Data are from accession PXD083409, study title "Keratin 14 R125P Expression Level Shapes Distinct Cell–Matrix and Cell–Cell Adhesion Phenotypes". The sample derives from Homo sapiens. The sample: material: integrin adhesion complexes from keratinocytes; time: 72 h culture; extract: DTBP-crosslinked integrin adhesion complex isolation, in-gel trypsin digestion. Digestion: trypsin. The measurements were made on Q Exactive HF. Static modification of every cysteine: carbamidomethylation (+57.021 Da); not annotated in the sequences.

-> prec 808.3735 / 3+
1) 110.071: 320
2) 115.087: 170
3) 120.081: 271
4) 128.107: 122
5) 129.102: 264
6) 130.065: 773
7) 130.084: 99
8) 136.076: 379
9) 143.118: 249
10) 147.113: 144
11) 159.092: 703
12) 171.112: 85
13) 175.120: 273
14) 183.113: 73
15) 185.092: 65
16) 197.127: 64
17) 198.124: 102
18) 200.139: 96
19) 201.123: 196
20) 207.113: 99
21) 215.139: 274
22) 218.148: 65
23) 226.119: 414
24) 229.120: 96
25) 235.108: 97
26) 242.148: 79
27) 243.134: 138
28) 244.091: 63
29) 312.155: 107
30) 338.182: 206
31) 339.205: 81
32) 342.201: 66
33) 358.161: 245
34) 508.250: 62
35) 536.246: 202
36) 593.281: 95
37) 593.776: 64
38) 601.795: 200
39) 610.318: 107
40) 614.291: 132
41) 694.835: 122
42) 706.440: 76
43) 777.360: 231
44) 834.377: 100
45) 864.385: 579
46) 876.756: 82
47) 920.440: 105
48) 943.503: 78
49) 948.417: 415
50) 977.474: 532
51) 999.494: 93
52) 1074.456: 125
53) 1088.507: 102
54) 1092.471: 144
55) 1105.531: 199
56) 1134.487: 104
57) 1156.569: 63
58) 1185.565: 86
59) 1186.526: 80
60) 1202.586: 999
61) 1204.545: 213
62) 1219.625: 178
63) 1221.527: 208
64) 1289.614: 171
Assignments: y1 175.120; y2 338.182; y4 614.291; y5 777.360; y6 864.385; y7 977.474; y8 1105.531; y9 1202.586; y9^2+ 601.795; y10 1289.614; b4 536.246; b7 834.377; b8 948.417; b9 1134.487; b10 1221.527; y8-17 1088.507; y9-17 1185.565; y9-17^2+ 593.281; a1 128.107; a2 242.148; a4 508.250; LS-18 internal 183.113; PS internal 185.092; PQ-28 internal 198.124; LS internal 201.123; PQ internal 226.119; NE internal 244.091; PQL internal 339.205; immonium H 110.071; immonium F 120.081; immonium Y 136.076; immonium W 159.092
Best match: [+42.0106]-LNEHPSNNWSPQLSYFEYR - 80%; something unlisted - 20%